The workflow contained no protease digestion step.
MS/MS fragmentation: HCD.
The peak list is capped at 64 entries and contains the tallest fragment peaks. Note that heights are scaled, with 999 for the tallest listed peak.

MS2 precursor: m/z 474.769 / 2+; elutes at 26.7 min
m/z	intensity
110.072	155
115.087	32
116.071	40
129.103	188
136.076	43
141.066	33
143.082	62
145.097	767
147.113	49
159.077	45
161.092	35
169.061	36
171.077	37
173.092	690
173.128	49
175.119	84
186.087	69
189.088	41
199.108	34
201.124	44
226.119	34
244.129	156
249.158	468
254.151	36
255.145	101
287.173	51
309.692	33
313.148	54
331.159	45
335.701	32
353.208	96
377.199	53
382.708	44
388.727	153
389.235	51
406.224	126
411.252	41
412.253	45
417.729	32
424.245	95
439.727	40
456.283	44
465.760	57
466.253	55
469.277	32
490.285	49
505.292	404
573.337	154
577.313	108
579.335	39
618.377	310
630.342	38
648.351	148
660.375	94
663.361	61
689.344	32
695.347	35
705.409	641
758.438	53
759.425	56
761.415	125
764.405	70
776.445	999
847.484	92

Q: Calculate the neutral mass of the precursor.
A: 947.523 Da, the result of (m/z minus 1.00728) times 2.

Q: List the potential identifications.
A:
1) TAASLVCRK, 0.99

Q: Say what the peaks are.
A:
147.113  y1 +K
406.224  y3 +CR
505.292  y4 +V
618.377  y5 +L
309.692  y5^2
705.409  y6 +S
353.208  y6^2
776.445  y7 +A
388.727  y7^2
847.484  y8 +A
424.245  y8^2
173.092  b2 +TA
244.129  b3 +A
331.159  b4 +S
129.103  y1-H2O
758.438  y7-H2O
759.425  y7-NH3
226.119  b3-H2O
313.148  b4-H2O
145.097  a2
465.760  parent-H2O^2
466.253  parent-NH3^2
115.087  internal AA-CO
141.066  internal AS-H2O
143.082  internal AA
159.077  internal AS
173.128  internal SL-CO
201.124  internal SL